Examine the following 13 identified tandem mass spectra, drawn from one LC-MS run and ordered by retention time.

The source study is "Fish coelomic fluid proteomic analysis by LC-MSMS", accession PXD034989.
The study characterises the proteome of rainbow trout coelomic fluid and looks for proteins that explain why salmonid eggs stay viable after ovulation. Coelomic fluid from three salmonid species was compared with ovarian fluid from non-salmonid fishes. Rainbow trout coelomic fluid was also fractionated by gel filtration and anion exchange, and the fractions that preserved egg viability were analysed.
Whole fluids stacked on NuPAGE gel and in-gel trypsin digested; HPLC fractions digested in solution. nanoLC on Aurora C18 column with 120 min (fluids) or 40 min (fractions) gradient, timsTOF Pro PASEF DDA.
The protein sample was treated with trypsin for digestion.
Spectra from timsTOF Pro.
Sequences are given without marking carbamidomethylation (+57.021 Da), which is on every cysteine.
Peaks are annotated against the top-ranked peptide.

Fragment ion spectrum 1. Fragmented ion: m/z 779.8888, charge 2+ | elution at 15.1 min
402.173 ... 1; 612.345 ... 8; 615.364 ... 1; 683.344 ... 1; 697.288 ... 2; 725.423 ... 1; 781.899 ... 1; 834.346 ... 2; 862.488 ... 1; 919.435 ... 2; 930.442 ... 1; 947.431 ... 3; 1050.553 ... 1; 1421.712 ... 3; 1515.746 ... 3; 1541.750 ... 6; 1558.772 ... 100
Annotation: y6 = 612.345, y7 = 725.423, y8 = 862.488, y14 = 1421.712, b7 = 697.288, b8 = 834.346, b9 = 947.431, a9 = 919.435, precursor = 1558.772
Plausible peptides:
  HGGEQTSHIPSGVPR	probable, 90%
Modified residues: none
Calculated monoisotopic mass: 1557.7648 Da

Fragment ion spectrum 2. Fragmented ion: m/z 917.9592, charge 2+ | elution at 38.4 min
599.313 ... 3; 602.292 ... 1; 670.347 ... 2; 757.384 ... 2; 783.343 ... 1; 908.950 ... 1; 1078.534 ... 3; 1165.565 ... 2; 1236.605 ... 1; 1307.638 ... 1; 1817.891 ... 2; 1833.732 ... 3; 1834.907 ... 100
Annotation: y6 = 783.343, y9 = 1078.534, y10 = 1165.565, y11 = 1236.605, y12 = 1307.638, b6 = 599.313, b7 = 670.347, b8 = 757.384, precursor-H2O²⁺ = 908.950, precursor = 1834.907
Plausible peptides:
  KAEQAAASPVVCYVADR	probable, 90%
Modified residues: only the fixed ones
Calculated monoisotopic mass: 1833.9043 Da

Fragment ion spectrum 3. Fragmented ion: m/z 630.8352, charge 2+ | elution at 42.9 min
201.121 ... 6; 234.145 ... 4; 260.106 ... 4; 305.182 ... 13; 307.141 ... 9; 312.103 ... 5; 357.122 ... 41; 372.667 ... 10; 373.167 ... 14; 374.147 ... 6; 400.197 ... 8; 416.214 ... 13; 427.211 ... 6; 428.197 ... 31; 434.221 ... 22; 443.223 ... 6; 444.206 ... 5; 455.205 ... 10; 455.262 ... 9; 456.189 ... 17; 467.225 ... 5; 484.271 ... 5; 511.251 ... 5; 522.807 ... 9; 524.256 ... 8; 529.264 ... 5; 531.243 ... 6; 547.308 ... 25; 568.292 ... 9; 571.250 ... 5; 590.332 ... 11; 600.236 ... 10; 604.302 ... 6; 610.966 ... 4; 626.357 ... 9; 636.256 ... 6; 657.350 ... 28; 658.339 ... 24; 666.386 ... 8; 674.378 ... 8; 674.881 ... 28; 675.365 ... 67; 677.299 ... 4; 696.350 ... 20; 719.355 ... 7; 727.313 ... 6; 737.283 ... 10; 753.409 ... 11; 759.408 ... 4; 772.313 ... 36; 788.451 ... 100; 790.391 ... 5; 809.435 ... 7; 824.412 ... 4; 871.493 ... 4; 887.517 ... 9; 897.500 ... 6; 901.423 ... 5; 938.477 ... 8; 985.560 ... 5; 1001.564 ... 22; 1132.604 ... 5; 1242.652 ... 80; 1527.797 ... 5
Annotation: y2 = 234.145, y3 = 305.182, y4 = 434.221, y5 = 547.308, y6 = 675.365, y7 = 788.451, y8 = 887.517, y9 = 1001.564, y10 = 1132.604, b2 = 260.106, b3 = 374.147, y4-H2O = 416.214, y6-H2O = 657.350, y6-NH3 = 658.339, b3-NH3 = 357.122, b4-H2O = 455.205, b4-NH3 = 456.189, b5-H2O = 568.292, b6-H2O = 696.350, b7-H2O = 809.435, b8-H2O = 938.477, NVIQ internal = 455.262
Plausible peptides:
  QMNVIQIEASK	confident, 99%
Modified residues: none
Calculated monoisotopic mass: 1259.6544 Da

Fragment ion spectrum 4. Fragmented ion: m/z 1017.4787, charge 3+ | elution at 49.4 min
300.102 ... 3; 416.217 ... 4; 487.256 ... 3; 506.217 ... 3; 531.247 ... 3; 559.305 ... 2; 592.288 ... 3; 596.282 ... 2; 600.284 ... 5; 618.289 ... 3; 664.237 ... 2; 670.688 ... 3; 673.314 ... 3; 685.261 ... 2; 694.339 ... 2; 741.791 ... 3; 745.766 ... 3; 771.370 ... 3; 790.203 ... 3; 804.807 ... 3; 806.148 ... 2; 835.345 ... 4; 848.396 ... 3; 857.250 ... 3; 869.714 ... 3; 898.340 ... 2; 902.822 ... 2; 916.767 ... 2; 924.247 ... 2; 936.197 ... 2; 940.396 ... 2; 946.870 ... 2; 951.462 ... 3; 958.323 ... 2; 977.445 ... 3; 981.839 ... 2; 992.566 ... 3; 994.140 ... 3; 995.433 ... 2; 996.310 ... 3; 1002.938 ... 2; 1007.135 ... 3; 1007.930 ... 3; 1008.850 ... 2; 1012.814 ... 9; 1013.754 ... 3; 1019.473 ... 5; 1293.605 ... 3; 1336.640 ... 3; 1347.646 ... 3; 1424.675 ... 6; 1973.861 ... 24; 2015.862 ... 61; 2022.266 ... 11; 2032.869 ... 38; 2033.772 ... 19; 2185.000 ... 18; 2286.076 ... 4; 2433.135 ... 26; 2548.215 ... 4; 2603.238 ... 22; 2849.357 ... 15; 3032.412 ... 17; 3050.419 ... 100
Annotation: y7 = 673.314, y11²⁺ = 596.282, y20 = 2185.000, y21 = 2286.076, y22 = 2433.135, y24 = 2603.238, y27²⁺ = 1424.675, b7 = 618.289, y24-NH3²⁺ = 1293.605, y25-H2O²⁺ = 1336.640, b7-H2O = 600.284, b9-H2O = 848.396, precursor = 3050.419
Plausible peptides:
  AMTGSGIFTPSTSIYHHAFHHPGGPEEGK	probable, 90%
Modified residues: none
Calculated monoisotopic mass: 3049.4141 Da
Protein match: Biotinidase (LOC115173883, A0A674CHU7)

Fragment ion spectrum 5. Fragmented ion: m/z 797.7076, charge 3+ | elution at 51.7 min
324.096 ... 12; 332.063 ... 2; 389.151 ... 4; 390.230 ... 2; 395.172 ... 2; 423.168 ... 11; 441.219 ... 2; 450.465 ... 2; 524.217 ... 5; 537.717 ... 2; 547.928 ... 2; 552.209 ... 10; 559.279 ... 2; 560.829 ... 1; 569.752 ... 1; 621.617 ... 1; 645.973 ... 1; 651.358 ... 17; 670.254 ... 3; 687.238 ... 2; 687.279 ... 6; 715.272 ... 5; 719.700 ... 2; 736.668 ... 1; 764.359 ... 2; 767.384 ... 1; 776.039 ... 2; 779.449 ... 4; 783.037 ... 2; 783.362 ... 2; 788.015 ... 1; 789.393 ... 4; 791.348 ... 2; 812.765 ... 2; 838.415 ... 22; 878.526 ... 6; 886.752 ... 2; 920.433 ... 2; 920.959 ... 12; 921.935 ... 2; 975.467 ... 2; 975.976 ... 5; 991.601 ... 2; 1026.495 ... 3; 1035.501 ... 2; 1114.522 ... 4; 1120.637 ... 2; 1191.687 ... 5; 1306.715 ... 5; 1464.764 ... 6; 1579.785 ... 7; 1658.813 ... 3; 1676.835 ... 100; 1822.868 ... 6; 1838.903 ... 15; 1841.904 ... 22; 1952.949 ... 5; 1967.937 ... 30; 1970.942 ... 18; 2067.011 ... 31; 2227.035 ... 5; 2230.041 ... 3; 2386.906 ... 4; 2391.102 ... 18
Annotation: y3 = 441.219, y5 = 651.358, y6 = 779.449, y6²⁺ = 390.230, y7 = 878.526, y8 = 991.601, y9 = 1120.637, y9²⁺ = 560.829, y10 = 1191.687, y13 = 1579.785, y14 = 1676.835, y18²⁺ = 1114.522, b2 = 324.096, b3 = 423.168, b4 = 552.209, b5 = 715.272, b16²⁺ = 975.976, y14-H2O = 1658.813, y15-NH3 = 1822.868, b17-H2O²⁺ = 1035.501, a3 = 395.172, a4 = 524.217, a5 = 687.279, precursor = 2391.102
Plausible peptides:
  YCVEYPNCNAELVKPIHER	confident, 99%
Modified residues: only the fixed ones
Calculated monoisotopic mass: 2390.1147 Da
Protein match: Vitellogenin (LOC115192166, A0A674F724)

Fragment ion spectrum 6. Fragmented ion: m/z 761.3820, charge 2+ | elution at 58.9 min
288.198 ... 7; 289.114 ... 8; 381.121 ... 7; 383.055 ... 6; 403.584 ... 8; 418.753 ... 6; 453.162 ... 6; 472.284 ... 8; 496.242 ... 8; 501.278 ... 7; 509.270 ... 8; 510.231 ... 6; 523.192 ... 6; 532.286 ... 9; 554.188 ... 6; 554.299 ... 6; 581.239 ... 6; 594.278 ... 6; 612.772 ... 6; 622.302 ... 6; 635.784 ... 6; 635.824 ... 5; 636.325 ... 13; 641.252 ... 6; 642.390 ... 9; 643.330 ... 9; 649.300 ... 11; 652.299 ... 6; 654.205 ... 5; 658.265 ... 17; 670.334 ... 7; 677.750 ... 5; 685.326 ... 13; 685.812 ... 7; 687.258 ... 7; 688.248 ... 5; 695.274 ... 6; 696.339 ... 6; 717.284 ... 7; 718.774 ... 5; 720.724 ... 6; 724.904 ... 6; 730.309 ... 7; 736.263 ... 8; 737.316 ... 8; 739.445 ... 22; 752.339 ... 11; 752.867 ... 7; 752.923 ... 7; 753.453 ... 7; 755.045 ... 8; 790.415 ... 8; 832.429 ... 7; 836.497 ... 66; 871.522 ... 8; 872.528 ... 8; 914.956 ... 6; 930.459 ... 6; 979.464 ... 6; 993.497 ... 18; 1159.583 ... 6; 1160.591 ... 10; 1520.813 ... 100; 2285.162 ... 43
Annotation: y2 = 288.198, y4 = 472.284, y6 = 642.390, y7 = 739.445, y8 = 836.497, y8²⁺ = 418.753, y10 = 1159.583, b4 = 523.192, y11-NH3²⁺ = 635.824, precursor-NH3²⁺ = 752.867
Plausible peptides:
  YAQCYPPGIPSLR	confident, 99%
Modified residues: only the fixed ones
Calculated monoisotopic mass: 1520.7446 Da

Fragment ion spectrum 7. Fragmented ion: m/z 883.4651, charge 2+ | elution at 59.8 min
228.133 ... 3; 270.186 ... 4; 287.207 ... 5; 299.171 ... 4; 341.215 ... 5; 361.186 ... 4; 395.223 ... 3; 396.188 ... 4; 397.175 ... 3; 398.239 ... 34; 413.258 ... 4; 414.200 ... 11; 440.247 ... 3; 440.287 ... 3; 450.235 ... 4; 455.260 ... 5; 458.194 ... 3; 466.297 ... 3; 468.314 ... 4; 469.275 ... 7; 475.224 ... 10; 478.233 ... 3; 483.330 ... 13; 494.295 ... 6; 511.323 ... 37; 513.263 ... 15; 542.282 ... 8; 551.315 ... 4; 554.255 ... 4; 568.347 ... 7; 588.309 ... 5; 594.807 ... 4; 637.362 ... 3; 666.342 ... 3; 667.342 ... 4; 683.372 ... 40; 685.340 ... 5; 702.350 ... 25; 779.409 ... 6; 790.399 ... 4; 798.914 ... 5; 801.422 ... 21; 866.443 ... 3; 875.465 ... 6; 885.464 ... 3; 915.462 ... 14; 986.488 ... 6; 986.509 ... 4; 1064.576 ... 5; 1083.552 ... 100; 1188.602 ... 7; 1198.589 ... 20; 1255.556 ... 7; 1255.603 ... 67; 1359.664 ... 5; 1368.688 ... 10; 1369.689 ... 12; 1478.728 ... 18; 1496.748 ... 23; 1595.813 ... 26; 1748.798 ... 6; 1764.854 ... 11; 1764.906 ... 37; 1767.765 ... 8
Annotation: y3 = 361.186, y4 = 475.224, y5 = 588.309, y6 = 702.350, y7 = 801.422, y8 = 915.462, y9 = 986.509, y10 = 1083.552, y10²⁺ = 542.282, y11 = 1198.589, y12 = 1255.603, y13 = 1368.688, y14 = 1496.748, y15 = 1595.813, b3 = 270.186, b4 = 398.239, b5 = 511.323, b6 = 568.347, b7 = 683.372, b11 = 1064.576, y4-NH3 = 458.194, y14-H2O = 1478.728, b5-NH3 = 494.295, b6-NH3 = 551.315, b7-NH3 = 666.342, a5 = 483.330, VQ internal = 228.133, QLG internal = 299.171, QLGD internal = 414.200, VVQL internal = 440.287, y13 M+1 = 1369.689
Plausible peptides:
  AVVQLGDPANVNLNADR	confident, 99%
Modified residues: none
Calculated monoisotopic mass: 1764.9119 Da

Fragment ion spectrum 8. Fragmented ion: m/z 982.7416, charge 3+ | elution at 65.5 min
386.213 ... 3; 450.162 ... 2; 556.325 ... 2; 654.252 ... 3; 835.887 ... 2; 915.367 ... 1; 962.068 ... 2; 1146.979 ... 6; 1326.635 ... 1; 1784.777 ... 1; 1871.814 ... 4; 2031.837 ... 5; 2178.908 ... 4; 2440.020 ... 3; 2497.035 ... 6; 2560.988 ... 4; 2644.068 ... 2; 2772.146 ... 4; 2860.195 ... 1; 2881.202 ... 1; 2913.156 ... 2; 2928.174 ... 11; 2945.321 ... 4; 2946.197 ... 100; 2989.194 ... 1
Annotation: y4 = 386.213, y6 = 556.325, y12 = 1326.635, y17 = 1784.777, y18 = 1871.814, y19 = 2031.837, y20 = 2178.908, y21²⁺ = 1146.979, y22 = 2440.020, y23 = 2497.035, y24 = 2644.068, b4 = 450.162, b6 = 654.252, b8 = 915.367, b23 = 2560.988, precursor = 2946.197
Plausible peptides:
  SSQM[Oxidation]GFNFCSDGNGDCSHLCLAVPGGR	probable, 90%
Modified residues: oxidation on M4
Calculated monoisotopic mass: 2945.1949 Da

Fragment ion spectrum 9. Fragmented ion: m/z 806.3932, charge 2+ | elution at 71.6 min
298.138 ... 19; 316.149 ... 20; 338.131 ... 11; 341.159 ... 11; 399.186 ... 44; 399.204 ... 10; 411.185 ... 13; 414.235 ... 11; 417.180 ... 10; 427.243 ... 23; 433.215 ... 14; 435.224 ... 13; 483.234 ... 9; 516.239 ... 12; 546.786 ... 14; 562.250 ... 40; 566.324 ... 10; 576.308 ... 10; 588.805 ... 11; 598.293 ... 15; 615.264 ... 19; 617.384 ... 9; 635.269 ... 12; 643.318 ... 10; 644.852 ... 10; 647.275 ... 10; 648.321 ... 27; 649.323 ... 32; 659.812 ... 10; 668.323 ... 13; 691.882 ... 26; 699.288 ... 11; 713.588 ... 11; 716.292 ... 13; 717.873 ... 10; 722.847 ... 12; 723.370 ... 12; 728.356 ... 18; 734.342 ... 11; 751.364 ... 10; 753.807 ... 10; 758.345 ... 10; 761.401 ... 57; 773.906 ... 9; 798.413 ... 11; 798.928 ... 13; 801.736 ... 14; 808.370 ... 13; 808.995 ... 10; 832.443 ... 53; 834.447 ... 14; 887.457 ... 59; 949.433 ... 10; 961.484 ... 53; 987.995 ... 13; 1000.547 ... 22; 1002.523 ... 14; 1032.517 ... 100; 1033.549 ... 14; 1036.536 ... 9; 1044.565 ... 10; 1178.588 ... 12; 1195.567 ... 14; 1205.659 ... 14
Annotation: y6 = 648.321, y7 = 761.401, y8 = 832.443, y9 = 961.484, y10 = 1032.517, y11 = 1195.567, y11²⁺ = 598.293, b3 = 316.149, b3-H2O = 298.138, b4-H2O = 399.186, b5-H2O = 562.250
Plausible peptides:
  DVTTYAEALDSDALK	confident, 99%
Modified residues: none
Calculated monoisotopic mass: 1610.7675 Da

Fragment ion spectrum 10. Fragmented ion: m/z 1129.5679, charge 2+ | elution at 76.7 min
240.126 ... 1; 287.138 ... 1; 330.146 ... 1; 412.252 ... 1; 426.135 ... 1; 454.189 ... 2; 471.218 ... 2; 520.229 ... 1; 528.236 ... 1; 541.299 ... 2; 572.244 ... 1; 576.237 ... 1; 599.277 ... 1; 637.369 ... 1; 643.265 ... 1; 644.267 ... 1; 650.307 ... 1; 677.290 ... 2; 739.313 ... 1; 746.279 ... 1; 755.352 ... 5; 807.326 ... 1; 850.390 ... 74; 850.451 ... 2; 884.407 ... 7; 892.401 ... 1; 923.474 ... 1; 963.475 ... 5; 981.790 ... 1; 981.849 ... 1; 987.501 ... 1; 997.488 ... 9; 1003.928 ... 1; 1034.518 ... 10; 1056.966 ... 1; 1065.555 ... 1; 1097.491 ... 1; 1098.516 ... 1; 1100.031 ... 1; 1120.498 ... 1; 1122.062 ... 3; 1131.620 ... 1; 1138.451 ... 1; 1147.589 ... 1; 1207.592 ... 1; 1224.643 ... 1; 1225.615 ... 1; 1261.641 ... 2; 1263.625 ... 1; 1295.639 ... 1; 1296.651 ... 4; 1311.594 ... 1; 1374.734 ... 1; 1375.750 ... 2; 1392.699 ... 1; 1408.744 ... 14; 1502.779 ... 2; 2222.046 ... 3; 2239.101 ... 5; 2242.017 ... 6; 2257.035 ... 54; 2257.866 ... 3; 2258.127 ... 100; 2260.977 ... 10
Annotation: y8 = 850.390, y9 = 963.475, y10 = 1034.518, y11 = 1147.589, y12 = 1261.641, y13 = 1374.734, y14 = 1502.779, b5 = 471.218, b6 = 528.236, b7 = 643.265, b9 = 884.407, b10 = 997.488, b13 = 1295.639, b14 = 1408.744, b5-NH3 = 454.189, b8-NH3 = 739.313, b12-NH3 = 1207.592, precursor = 2258.127, INLA internal = 412.252, y13 M+1 = 1375.750
Plausible peptides:
  ADVQGGDLQINLAIPEDAGAYK	probable, 90%
Modified residues: none
Calculated monoisotopic mass: 2257.1226 Da
Protein match: Heparan sulfate proteoglycan 2 (HSPG2, A0A674AHU1)

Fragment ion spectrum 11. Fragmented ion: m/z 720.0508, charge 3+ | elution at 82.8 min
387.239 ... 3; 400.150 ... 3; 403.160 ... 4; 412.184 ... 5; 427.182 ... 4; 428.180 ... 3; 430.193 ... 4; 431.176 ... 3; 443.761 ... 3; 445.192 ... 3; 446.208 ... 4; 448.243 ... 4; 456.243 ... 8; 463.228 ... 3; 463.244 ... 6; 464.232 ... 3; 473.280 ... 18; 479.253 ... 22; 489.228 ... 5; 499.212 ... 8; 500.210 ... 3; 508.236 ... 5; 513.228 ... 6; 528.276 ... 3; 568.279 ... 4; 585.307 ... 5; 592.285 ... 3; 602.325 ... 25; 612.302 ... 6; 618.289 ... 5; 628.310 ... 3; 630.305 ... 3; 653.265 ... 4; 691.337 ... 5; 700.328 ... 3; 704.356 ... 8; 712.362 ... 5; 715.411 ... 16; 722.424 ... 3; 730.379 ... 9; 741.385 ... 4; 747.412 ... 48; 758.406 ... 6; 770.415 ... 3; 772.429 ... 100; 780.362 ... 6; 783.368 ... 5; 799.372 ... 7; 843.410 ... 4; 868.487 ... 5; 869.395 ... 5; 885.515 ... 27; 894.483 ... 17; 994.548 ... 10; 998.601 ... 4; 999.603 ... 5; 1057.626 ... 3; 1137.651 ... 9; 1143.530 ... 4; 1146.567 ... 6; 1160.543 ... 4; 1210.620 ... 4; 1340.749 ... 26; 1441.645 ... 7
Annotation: y4 = 473.280, y5 = 602.325, y6 = 715.411, y7 = 772.429, y8 = 885.515, y9 = 998.601, y13 = 1340.749, b5 = 430.193, b7 = 630.305, b13 = 1160.543, y5-NH3 = 585.307, y8-NH3 = 868.487, b5-H2O = 412.184, b6-H2O = 499.212, b7-H2O = 612.302, PSTGL internal = 456.243, y9 M+1 = 999.603
Plausible peptides:
  DGVSASISTPSTGLLGLELQGR	probable, 90%
Modified residues: none
Calculated monoisotopic mass: 2157.1277 Da

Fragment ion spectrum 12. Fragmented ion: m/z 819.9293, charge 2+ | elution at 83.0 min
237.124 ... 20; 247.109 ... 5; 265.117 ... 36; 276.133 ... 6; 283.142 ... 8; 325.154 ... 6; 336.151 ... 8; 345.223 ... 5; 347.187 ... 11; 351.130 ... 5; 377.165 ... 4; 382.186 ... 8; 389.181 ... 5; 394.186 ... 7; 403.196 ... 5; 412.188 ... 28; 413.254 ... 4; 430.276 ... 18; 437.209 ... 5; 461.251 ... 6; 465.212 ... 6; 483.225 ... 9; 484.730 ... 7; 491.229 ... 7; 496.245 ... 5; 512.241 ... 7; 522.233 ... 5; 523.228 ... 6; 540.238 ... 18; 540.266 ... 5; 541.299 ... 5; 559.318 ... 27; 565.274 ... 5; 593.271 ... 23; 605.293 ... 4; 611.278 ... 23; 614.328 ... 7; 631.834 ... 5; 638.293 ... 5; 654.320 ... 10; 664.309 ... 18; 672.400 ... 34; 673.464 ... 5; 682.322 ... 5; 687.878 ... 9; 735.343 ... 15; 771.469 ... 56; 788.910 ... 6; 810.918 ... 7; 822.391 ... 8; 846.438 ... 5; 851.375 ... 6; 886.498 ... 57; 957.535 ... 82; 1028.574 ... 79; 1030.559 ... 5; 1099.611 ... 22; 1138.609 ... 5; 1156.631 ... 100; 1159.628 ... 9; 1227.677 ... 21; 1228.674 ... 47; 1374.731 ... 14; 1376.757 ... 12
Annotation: y4 = 430.276, y5 = 559.318, y6 = 672.400, y7 = 771.469, y8 = 886.498, y9 = 957.535, y10 = 1028.574, y11 = 1099.611, y12 = 1156.631, y13 = 1227.677, y13²⁺ = 614.328, y14 = 1374.731, y14²⁺ = 687.878, b2 = 265.117, b3 = 412.188, b4 = 483.225, b5 = 540.238, b6 = 611.278, b7 = 682.322, y4-NH3 = 413.254, y5-H2O = 541.299, y12-H2O = 1138.609, b2-H2O = 247.109, b4-H2O = 465.212, b5-H2O = 522.233, b6-H2O = 593.271, b7-H2O = 664.309, b8-H2O = 735.343, a2 = 237.124, a7 = 654.320, precursor-H2O²⁺ = 810.918, FAG internal = 276.133
Plausible peptides:
  TYFAGAAADVLEVGVR	confident, 99%
Modified residues: none
Calculated monoisotopic mass: 1637.8413 Da

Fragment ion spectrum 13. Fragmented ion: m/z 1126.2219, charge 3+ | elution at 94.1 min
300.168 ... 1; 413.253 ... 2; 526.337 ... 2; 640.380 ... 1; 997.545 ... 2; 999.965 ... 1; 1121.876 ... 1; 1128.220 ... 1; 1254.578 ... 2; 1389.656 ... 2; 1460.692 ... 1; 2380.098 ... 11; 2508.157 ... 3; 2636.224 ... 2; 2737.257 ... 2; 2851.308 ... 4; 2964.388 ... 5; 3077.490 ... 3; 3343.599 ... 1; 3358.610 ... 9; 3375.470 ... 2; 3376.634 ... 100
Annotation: y12 = 1389.656, y13 = 1460.692, y21 = 2380.098, y22 = 2508.157, y22²⁺ = 1254.578, y23 = 2636.224, y24 = 2737.257, y25 = 2851.308, y26 = 2964.388, y27 = 3077.490, b2 = 300.168, b3 = 413.253, b4 = 526.337, b5 = 640.380, b8 = 997.545, precursor = 3376.634
Plausible peptides:
  WLILNTQQPDGIFNEFAPVYHSEMTGNVR	probable, 90%
Modified residues: none
Calculated monoisotopic mass: 3375.6346 Da